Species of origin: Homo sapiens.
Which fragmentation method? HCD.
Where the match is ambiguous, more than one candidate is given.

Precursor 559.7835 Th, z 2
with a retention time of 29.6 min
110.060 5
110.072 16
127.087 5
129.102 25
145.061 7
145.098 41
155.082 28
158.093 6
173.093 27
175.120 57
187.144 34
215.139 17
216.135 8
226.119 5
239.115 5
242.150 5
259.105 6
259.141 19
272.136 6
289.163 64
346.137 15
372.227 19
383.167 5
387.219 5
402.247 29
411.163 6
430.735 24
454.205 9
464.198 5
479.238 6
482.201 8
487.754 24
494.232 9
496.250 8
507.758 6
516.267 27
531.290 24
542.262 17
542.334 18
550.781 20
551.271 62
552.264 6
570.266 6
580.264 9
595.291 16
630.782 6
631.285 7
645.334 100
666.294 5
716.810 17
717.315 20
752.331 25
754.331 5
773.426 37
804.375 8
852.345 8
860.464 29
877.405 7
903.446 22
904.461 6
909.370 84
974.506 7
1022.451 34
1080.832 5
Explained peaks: 175.120: y1 +R; 289.163: y2 +N; 402.247: y3 +L; 531.290: y4 +E; 645.334: y5 +N; 773.426: y6 +K; 387.219: y6++; 860.464: y7 +S; 430.735: y7++; 974.506: y8 +N; 487.754: y8++; 516.267: y9++ +G; 145.061: b2 +SG; 259.105: b3 +N; 346.137: b4 +S; 717.315: b7 +KNE; 158.093: y1-NH3; 272.136: y2-NH3; 479.238: y8-NH3++; 507.758: y9-NH3++; 570.266: b6-H2O; 550.781: precursor-H2O++; 551.271: precursor-NH3++; 216.135: SK internal
Putative peptide: SGNSKNELNR 0.99
Modified residues: none | Formula: C43H75N17O18 | Monoisotopic mass: 1117.5476 Da | Error: +4.3 ppm | Intensity explained: 50% | Organism: Homo sapiens | Neutral mass: 1117.552 Da | Residues the ladder does not order: none